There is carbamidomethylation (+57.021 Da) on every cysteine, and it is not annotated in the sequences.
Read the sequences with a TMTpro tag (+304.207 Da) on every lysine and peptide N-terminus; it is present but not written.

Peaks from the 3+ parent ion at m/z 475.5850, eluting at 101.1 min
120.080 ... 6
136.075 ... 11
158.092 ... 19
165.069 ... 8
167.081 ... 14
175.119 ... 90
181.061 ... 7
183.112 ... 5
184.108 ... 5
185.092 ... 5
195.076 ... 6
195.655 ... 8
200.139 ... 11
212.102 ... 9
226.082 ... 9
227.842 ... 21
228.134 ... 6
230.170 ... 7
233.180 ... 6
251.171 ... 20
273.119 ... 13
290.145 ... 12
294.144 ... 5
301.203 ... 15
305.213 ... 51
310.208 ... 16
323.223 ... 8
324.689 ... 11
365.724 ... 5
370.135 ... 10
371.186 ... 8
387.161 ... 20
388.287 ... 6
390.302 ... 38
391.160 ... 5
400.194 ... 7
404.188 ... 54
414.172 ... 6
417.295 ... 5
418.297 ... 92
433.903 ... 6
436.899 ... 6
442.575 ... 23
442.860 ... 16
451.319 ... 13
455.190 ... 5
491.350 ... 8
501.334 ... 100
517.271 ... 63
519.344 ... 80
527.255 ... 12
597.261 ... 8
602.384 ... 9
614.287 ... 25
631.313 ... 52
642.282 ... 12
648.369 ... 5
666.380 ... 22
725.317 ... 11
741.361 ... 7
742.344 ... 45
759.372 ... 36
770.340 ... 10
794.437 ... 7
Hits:
1) LTM[+15.9949]QNLNDR | 0.65
2) ITM[+15.9949]QNLNDR | 0.25
Marked peaks, assuming the first: 175.12 y1; 290.15 y2; 404.19 y3; 517.27 y4; 631.31 y5; 759.37 y6; 418.30 b1; 519.34 b2; 666.38 b3; 794.44 b4; 158.09 y1-NH3; 273.12 y2-NH3; 387.16 y3-NH3; 614.29 y5-NH3; 741.36 y6-H2O; 742.34 y6-NH3; 371.19 y6-H2O^2; 501.33 b2-H2O; 602.38 b3-CH4SO; 648.37 b3-H2O; 390.30 a1; 491.35 a2; 200.14 internal NL-CO; 228.13 internal NL; 305.21 whole tag

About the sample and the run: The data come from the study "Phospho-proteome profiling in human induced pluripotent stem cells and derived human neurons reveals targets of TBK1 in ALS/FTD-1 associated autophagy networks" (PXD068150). The origin of the sample is Homo sapiens. enzyme=trypsin. These are HCD spectra.